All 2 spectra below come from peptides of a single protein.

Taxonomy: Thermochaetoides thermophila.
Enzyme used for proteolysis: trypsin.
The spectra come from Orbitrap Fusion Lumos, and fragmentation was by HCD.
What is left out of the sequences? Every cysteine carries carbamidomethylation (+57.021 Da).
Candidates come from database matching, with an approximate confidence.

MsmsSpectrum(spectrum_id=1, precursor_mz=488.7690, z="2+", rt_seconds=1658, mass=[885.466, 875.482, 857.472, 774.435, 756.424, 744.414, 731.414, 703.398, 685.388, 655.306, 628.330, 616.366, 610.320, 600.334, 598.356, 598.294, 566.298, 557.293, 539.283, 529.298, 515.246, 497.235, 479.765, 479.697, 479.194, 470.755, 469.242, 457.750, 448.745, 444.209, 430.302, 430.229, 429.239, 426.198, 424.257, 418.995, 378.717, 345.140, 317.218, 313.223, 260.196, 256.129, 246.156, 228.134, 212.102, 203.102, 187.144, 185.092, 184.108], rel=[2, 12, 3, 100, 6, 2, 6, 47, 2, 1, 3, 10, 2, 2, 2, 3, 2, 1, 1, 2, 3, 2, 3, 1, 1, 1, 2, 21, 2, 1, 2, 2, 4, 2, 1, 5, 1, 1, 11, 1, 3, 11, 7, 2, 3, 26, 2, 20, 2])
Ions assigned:
260.20 y2 +IK
317.22 y3 +G
430.30 y4 +L
616.37 y6 +EG
703.40 y7 +S
774.44 y8 +A
875.48 y9 +T
203.10 b2 +TT
598.36 y6-H2O
685.39 y7-H2O
756.42 y8-H2O
378.72 y8-H2O^2
857.47 y9-H2O
429.24 y9-H2O^2
185.09 b2-H2O
256.13 b3-H2O
479.77 precursor-H2O^2
228.13 int. GLG
345.14 int. ASEG
ID: TTASEGLGIK
Confidence in the match: 0.99

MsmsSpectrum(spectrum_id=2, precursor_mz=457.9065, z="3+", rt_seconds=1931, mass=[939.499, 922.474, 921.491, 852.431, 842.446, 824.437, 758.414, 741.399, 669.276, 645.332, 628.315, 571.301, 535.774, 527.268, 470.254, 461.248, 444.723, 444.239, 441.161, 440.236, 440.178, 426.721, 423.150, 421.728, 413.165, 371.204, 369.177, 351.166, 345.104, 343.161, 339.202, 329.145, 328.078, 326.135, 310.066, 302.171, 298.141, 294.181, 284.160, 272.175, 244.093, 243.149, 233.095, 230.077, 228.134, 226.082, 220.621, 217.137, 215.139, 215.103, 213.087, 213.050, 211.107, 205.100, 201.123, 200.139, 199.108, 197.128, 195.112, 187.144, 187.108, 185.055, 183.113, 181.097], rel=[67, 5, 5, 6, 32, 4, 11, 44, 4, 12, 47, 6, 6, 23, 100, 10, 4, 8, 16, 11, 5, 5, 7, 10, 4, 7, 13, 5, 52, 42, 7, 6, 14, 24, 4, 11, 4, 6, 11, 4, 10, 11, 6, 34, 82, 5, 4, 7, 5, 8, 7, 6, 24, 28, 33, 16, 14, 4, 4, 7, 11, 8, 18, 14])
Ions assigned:
440.24 y3 +HQR
220.62 y3^2
527.27 y4 +S
628.32 y5 +T
741.40 y6 +L
371.20 y6^2
842.45 y7 +T
421.73 y7^2
939.50 y8 +P
470.25 y8^2
535.77 y9^2 +M
201.12 b2 +SL
302.17 b3 +T
824.44 y7-H2O
921.49 y8-H2O
922.47 y8-NH3
461.25 y8-H2O^2
183.11 b2-H2O
284.16 b3-H2O
181.10 int. PT-H2O
187.14 int. LT-CO
197.13 int. LT-H2O
199.11 int. PT
205.10 int. TM-CO
215.14 int. LT
233.10 int. TM
ID: SLTMPTLTSHQR
Confidence in the match: 0.99

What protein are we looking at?
Putative phosphoinositide binding protein (CTHT_0051170, G0SDB4, Chaetomium thermophilum).

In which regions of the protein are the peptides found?
TTASEGLGIK (503-512), SLTMPTLTSHQR (899-910).

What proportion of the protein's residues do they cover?
In residues: 22 of 1087, or 2%.